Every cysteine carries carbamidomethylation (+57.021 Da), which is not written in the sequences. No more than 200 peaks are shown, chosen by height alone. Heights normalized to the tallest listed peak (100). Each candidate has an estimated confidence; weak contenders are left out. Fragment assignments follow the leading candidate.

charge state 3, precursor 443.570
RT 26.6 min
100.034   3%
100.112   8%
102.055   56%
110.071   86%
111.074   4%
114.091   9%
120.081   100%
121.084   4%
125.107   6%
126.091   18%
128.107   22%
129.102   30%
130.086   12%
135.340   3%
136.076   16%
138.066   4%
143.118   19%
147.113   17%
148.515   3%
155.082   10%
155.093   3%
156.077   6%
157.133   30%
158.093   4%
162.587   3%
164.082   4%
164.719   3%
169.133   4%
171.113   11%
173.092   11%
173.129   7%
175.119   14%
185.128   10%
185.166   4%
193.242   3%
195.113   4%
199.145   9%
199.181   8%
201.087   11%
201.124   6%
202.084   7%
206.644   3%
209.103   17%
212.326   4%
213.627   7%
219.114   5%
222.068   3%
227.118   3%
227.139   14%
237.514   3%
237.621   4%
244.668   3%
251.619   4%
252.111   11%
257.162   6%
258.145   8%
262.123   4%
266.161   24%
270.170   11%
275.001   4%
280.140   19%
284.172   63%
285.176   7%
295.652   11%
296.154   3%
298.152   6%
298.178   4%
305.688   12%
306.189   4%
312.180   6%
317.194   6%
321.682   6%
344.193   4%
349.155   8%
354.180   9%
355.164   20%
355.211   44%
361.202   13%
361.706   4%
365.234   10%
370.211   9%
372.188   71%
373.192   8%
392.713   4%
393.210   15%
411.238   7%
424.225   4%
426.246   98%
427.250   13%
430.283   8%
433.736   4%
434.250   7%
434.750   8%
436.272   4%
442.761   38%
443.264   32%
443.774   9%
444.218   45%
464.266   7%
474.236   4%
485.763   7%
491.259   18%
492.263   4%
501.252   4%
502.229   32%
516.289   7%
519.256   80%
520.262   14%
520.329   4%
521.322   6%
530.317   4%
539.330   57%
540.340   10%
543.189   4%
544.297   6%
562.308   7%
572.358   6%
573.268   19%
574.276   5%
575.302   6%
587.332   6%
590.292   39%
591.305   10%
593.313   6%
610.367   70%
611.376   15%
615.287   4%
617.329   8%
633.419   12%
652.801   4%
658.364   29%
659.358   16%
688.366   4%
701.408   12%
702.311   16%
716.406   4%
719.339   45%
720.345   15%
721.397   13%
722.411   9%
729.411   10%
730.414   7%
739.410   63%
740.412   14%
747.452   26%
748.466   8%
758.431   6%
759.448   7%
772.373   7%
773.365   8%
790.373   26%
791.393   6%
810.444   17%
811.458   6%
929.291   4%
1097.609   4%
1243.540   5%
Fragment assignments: E immonium (102.06) | H immonium (110.07) | H immonium M+1 (111.07) | F immonium (120.08) | F immonium M+1 (121.08) | y1-H2O (129.10) | y1-NH3 (130.09) | a1 (143.12) | y1 (147.11) | int(AL-CO) (157.13) | b1 (171.11) | int(AE-CO) (173.09) | int(AL) (185.13) | int(AE) (201.09) | int(SN) (202.08) | int(AH) (209.10) | y4++ (213.63) | int(FA) (219.11) | b4-NH3++ (251.62) | b2 (258.15) | y2-H2O (266.16) | y5++ (270.17) | int(AAH) (280.14) | y2 (284.17) | y2 M+1 (285.18) | b5++ (295.65) | b5++ M+1 (296.15) | y6++ (305.69) | y6++ M+1 (306.19) | a3 (344.19) | b3-H2O (354.18) | b3-NH3 (355.16) | y3 (355.21) | y7-H2O++ (361.20) | y7-H2O++ M+1 (361.71) | y7++ (370.21) | b3 (372.19) | b3 M+1 (373.19) | y4 (426.25) | y4 M+1 (427.25) | a4 (491.26) | a4 M+1 (492.26) | b4-NH3 (502.23) | b4 (519.26) | b4 M+1 (520.26) | y5 (539.33) | b5-NH3 (573.27) | b5-NH3 M+1 (574.28) | b5 (590.29) | y6 (610.37) | y6 M+1 (611.38) | b6-NH3 (702.31) | b6 (719.34) | b6 M+1 (720.35) | y7-H2O (721.40) | y7 (739.41) | y7 M+1 (740.41) | b7 (790.37) | y8 (810.44)
Candidate sequences:
#1 [Acetyl]-KSNFAEALAAHK, confident, 99%
Mods: acetylation on the N-terminus
Elemental formula: C59H93N17O18
Theoretical neutral mass: 1327.6884 Da
Matched intensity: 65%
Protein match: Protein disulfide-isomerase (P4HB, P07237)
Taxon: Homo sapiens
Observed mass: 1327.688 Da

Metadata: The sample was sourced from Homo sapiens. Protease used: trypsin. Fragmentation used: HCD.